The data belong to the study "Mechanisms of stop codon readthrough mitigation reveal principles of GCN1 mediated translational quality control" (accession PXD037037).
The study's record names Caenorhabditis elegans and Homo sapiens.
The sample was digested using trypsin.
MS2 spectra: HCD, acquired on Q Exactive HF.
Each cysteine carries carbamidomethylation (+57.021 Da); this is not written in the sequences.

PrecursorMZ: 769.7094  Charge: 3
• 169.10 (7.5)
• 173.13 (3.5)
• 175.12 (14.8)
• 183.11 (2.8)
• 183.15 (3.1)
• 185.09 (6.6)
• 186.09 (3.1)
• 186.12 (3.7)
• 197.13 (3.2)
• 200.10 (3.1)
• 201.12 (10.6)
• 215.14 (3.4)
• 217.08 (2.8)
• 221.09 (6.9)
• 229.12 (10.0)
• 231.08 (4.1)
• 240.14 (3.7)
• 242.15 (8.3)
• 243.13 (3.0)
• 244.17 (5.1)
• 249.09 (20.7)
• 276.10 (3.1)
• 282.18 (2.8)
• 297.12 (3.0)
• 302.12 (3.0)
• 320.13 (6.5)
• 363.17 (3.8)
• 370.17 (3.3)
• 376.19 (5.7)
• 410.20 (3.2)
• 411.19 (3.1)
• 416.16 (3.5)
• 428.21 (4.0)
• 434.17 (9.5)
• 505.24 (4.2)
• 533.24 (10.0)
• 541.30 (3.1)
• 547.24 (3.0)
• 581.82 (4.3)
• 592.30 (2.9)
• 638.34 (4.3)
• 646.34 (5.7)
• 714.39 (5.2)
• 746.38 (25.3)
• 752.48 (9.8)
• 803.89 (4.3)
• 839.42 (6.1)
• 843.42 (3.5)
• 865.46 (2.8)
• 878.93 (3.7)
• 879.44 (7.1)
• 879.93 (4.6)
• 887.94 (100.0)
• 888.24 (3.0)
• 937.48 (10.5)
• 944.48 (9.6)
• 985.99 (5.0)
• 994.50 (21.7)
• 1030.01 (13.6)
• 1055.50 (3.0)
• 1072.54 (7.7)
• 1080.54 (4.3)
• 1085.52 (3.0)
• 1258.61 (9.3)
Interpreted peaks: 175.12 = y(1) | 376.19 = y(3) | 505.24 = y(4) | 581.82 = y(10) 2+ | 646.34 = y(11) 2+ | 746.38 = y(13) 2+ | 803.89 = y(14) 2+ | 839.42 = y(15) 2+ | 887.94 = y(16) 2+ | 937.48 = y(17) 2+ | 994.50 = y(18) 2+ | 1030.01 = y(19) 2+ | 1080.54 = y(20) 2+ | 249.09 = b(2) | 320.13 = b(3) | 434.17 = b(4) | 533.24 = b(5) | 878.93 = y(16)-H2O 2+ | 985.99 = y(18)-NH3 2+ | 185.09 = b(2)-CH4SO | 231.08 = b(2)-H2O | 302.12 = b(3)-H2O | 370.17 = b(4)-CH4SO | 416.16 = b(4)-H2O | 221.09 = a(2) | 169.10 = int PA | 186.09 = int AN | 197.13 = int VP | 201.12 = int VE-CO | 217.08 = int ES | 229.12 = int VE | 879.44 = y(16)-H2O 2+ isotope
Peptide call: M[Oxidation]TANVPADAEEGRVFVVESNR
Conf.: very strong, 99%
Elemental formula: C96H155N29O35S | Monoisotopic mass: 2306.0961 Da | Precursor mass error: +4.4 ppm | Neutral mass: 2306.106 Da